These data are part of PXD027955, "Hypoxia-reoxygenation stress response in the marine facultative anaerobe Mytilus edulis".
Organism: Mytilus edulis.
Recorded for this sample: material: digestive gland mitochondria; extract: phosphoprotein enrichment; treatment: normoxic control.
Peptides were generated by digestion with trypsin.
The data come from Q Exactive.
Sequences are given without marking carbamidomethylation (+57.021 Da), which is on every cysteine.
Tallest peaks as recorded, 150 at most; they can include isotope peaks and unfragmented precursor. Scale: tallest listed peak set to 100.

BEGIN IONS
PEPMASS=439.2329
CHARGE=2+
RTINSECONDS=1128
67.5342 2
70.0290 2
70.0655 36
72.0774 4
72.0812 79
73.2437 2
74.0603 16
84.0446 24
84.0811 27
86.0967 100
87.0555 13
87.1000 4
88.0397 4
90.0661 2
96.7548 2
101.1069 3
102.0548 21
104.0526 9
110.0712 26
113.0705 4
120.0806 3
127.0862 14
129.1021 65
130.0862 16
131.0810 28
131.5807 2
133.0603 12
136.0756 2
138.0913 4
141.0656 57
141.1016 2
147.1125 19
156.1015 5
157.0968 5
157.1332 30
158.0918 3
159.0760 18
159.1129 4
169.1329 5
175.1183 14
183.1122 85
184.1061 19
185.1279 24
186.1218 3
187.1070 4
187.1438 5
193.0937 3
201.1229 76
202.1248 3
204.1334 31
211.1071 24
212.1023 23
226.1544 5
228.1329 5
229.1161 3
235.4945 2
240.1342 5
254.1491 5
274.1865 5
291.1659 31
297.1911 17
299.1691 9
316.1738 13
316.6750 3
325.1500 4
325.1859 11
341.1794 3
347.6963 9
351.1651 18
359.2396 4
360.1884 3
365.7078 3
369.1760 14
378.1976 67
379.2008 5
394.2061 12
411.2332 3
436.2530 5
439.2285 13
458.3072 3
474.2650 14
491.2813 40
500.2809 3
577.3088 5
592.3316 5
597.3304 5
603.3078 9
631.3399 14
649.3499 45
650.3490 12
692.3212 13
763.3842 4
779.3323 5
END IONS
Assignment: EVGTISSGK (99%)
Modifications: none
Calculated mass: 876.4553 Da
Share of listed intensity explained: 61%
Bonds covered: 7 of 8
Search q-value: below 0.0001
Observed mass: 876.451 Da
Order not shown by the fragments: E1-V2
Annotation: 72.0812 = V immonium, 74.0603 = T immonium, 84.0446 = E-H2O immonium, 84.0811 = K-NH3 immonium, 86.0967 = L/I immonium, 87.1000 = L/I immonium isotope, 101.1069 = K immonium, 102.0548 = a1, 129.1021 = y1-H2O, 130.0862 = y1-NH3, 131.0810 = int GT-CO, 141.0656 = int GT-H2O, 147.1125 = y1, 157.0968 = int VG, 159.0760 = int GT, 186.1218 = y2-H2O, 187.1070 = y2-NH3, 201.1229 = a2, 202.1248 = a2 isotope, 204.1334 = y2, 211.1071 = b2-H2O, 229.1161 = b2, 291.1659 = y3, 316.1738 = y7-H2O(2+), 316.6750 = y7-H2O(2+) isotope, 360.1884 = y4-H2O, 365.7078 = y8-H2O(2+), 369.1760 = b4-H2O, 378.1976 = y4, 379.2008 = y4 isotope, 491.2813 = y5, 592.3316 = y6, 631.3399 = y7-H2O, 649.3499 = y7, 650.3490 = y7 isotope